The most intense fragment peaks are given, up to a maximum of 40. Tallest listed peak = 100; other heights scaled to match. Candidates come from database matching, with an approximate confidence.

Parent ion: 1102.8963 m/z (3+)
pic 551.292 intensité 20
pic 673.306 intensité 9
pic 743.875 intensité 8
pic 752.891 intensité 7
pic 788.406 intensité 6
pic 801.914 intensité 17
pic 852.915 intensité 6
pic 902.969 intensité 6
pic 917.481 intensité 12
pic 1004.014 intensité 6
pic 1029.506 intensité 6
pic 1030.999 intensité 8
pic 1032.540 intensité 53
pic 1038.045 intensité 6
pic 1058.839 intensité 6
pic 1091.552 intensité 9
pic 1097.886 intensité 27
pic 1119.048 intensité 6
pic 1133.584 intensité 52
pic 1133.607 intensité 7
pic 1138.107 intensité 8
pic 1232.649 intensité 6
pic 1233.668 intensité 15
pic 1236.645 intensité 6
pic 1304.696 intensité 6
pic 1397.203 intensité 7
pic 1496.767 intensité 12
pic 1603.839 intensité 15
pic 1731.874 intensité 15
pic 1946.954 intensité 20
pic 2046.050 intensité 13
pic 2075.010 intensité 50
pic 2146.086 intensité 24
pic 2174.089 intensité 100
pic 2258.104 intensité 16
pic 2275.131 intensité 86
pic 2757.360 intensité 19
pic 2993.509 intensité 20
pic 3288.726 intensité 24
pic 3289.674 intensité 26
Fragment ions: y5+ 551.292; y10+ 1032.540; y11+ +T 1133.584; y12+ +V 1232.649; y16++ 788.406; y17++ +E 852.915; y20+ +LEV 2046.050; y26++ 1397.203; y28+ +SL 2993.509; b14++ 801.914; b15+ +E 1731.874; b17+ +TN 1946.954; b19+ +GA 2075.010; b20+ +V 2174.089; b21+ +T 2275.131; y9-H2O+ 917.481; b13-NH3++ 743.875; b19-NH3++ 1029.506; b21-NH3+ 2258.104; a20+ 2146.086
Assignment: QGQSLDYDKLILEVETNGAVTPVDAVAYAAR - 90%
Error: -3.3 ppm
Bond coverage: 10 of 30
Source protein: DNA-directed RNA polymerase subunit alpha (rpoA, Q9A8S9)
Protein positions: 191-221
Measured neutral mass: 3305.667 Da
Residues whose order the peaks leave open: Q1-Q3, S4-L5, D6-I11, L12-V14, T16-N17, G18-A19, P22-V26, A27-R31

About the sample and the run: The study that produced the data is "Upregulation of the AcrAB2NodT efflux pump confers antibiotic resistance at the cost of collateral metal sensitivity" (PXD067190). The sample originates from Caulobacter vibrioides. Sample details: material: whole cells (total protein fraction). Proteins were digested with trypsin. The peptides were measured on timsTOF Pro.